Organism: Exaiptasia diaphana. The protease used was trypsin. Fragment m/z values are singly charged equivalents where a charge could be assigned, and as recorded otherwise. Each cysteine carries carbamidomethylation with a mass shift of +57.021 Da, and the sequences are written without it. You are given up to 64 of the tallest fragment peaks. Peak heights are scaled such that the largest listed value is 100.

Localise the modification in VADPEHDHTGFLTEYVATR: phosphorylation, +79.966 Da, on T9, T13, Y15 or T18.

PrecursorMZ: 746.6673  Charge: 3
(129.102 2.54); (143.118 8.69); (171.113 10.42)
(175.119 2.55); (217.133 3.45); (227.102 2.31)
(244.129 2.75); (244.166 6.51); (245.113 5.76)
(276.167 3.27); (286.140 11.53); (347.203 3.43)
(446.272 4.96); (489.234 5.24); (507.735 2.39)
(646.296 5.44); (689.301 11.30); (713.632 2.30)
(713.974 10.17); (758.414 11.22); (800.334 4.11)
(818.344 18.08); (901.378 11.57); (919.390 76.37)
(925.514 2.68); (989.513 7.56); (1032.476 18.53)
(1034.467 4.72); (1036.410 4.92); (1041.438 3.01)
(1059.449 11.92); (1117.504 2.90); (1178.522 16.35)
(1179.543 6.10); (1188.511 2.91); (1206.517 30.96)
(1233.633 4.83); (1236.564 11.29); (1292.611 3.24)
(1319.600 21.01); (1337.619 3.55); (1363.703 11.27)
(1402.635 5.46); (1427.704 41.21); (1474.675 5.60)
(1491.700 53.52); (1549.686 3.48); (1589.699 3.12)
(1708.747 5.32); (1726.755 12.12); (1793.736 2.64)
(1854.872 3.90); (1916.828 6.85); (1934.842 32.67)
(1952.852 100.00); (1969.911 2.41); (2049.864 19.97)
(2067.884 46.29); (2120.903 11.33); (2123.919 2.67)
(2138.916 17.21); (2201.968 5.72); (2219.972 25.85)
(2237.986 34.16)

VADPEHDHTGFLTEY[Phospho]VATR, modified at Y15. Supporting ion data: y5+ at 689.301, y6+ at 818.344 and b14+ at 1549.686. Fit: Y15, not T13. With the modification on Y15 there is a fit to y2+ at 276.167, y3+ at 347.203 and y4+ at 446.272; with it on T18 there is not. When tested against y6+ at 818.344, y8+ at 1032.476 and b11+ at 1206.517, the placement at Y15 holds and the placement at T9 does not.

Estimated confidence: firm
Peaks accounted for: {"a2+": 143.118, "b2+": 171.113, "y1+": 175.119, "internal PE": 227.102, "y2+": 276.167, "b3+": 286.140, "y3+": 347.203, "y4+": 446.272, "y8-H2O++": 507.735, "y5+": 689.301, "y6-H2O+": 800.334, "y6+": 818.344, "b8+": 901.378, "y7+": 919.390, "y8+": 1032.476, "b10-H2O+": 1041.438, "b10+": 1059.449, "a11+": 1178.522, "y9+": 1179.543, "b11-H2O+": 1188.511, "b11+": 1206.517, "y10+": 1236.564, "b12+": 1319.600, "y11+": 1337.619, "b13-H2O+": 1402.635, "y12+": 1474.675, "b14+": 1549.686, "y13+": 1589.699, "y14-H2O+": 1708.747, "y14+": 1726.755, "y16-H2O+": 1934.842, "y16+": 1952.852, "y17-H2O+": 2049.864, "y17+": 2067.884, "y18-H2O+": 2120.903, "y18+": 2138.916, "prec+": 2237.986}